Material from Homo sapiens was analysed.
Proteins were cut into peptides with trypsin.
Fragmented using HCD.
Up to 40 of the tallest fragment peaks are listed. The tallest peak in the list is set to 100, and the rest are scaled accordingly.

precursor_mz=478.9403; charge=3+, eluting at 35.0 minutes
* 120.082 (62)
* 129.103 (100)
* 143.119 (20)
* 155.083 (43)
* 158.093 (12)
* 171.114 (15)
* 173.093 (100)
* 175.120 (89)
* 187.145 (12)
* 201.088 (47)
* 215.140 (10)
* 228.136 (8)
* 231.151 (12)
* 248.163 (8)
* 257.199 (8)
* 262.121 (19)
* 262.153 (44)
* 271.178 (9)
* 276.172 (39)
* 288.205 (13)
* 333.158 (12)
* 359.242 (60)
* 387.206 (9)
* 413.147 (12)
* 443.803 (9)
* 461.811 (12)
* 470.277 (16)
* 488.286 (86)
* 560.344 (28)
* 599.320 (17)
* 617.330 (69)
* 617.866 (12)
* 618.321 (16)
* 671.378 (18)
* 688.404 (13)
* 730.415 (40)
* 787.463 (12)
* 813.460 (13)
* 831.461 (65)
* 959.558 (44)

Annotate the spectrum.
a2 173.093, y1 175.120, y4 488.286, y5 617.330, y7 831.461, immonium F 120.082, y3 359.242, b2 201.088, y8 959.558, y6 730.415, int. FK 276.172, y5-H2O 599.320, y4-H2O 470.277, y2 288.205, int. TL-CO 187.145, y1-NH3 158.093, y10++ 617.866, int. TL 215.140, y2-NH3 271.178, int. KK 257.199

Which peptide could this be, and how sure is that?
* AEFKKTLEEAIR [very high, 99%]

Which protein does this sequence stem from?
Annexin A11 (ANXA11, P50995), residues 316 to 327.

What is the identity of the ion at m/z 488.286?
The peak at m/z 488.286 is assigned to y4, which represents the last 4 residues (EAIR), charge 1+.

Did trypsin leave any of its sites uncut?
The number of missed sites is 2: after K4 and K5.